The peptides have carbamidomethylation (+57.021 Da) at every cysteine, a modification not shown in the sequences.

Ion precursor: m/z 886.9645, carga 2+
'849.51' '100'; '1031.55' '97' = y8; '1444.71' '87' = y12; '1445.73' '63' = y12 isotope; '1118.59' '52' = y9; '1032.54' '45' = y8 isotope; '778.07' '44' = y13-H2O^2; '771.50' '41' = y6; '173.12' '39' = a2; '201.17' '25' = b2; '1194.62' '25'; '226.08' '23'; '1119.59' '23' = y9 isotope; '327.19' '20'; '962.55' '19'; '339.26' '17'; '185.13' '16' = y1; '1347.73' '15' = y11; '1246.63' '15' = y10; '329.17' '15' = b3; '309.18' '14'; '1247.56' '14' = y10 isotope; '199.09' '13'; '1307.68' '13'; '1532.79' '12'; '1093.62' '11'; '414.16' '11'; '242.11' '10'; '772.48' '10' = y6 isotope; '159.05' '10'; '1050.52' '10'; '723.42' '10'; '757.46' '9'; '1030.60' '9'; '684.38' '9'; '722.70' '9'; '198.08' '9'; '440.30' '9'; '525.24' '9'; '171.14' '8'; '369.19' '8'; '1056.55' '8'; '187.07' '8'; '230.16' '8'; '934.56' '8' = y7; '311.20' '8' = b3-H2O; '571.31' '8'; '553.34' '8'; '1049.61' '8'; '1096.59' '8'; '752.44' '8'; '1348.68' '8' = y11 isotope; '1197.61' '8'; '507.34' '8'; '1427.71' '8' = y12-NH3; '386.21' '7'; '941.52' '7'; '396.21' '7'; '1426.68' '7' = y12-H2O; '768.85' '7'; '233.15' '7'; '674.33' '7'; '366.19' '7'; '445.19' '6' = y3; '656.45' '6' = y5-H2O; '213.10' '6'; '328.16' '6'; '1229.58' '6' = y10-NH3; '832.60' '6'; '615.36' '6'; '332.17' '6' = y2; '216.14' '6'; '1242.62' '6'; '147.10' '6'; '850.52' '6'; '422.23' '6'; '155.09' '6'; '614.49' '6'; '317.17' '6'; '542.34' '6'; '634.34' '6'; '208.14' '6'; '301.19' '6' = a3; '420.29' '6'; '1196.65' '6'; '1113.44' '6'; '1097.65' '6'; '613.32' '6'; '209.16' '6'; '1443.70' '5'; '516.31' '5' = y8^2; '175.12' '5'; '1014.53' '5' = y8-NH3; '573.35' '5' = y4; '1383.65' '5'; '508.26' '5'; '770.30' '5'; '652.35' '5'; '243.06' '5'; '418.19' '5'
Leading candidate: TVQPTQSPYPTQLFR[Label:13C(6)15N(4)] (firm, 99%)
Elemental formula: C74[13C]6H123N17[15N]4O24
Monoisotopic mass: 1771.9133 Da
Precursor error: +0.7 ppm
Intensity explained: 50%
From protein: ETS-related transcription factor Elf-1 (ELF1, P32519)
Residues whose order the peaks leave open: T1-V2, P10-T11

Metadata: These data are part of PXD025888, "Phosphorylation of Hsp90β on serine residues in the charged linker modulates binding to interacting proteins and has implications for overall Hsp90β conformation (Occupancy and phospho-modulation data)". Sample source (organism): Homo sapiens. Instrument for these spectra: Orbitrap Fusion. Fragment masses are of low resolution, good to about 0.5 m/z.